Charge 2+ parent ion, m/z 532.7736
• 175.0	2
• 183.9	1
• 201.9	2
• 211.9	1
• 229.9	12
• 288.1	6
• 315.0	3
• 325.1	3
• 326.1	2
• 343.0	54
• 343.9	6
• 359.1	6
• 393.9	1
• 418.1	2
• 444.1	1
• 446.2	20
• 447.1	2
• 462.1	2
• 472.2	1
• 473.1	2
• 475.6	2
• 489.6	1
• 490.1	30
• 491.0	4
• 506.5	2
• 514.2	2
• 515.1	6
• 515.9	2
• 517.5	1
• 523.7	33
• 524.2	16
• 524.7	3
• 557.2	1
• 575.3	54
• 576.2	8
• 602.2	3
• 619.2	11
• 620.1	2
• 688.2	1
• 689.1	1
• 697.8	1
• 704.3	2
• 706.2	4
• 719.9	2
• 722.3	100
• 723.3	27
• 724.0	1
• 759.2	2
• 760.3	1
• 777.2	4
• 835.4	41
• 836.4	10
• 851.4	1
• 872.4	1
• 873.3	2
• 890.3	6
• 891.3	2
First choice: NDLFESALR
Confidence: very strong, 99%
Mods: none; Elemental formula: C46H73N13O16; Theoretical neutral mass: 1063.5298 Da; Mass error: +2.7 ppm; Explained intensity: 87%; Cleavages seen: 7 of 8; Peptide ends: one end was not made by the enzyme; Order taken from the database: N1-D2
Labelled peaks:
288.1 → y2+
359.1 → y3+
446.2 → y4+
575.3 → y5+
722.3 → y6+
835.4 → y7+
418.1 → y7++
229.9 → b2+
343.0 → b3+
490.1 → b4+
619.2 → b5+
706.2 → b6+
777.2 → b7+
890.3 → b8+
325.1 → b3-H2O+
602.2 → b5-NH3+
873.3 → b8-NH3+
315.0 → a3+
462.1 → a4+
523.7 → precursor-H2O++
447.1 → y4+ M+1
491.0 → b4+ M+1
576.2 → y5+ M+1
620.1 → b5+ M+1
723.3 → y6+ M+1
836.4 → y7+ M+1
891.3 → b8+ M+1

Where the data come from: The peptides result from digestion with trypsin. Data acquired on LTQ Orbitrap Velos. The fragment scans are low resolution (about ±0.5 m/z).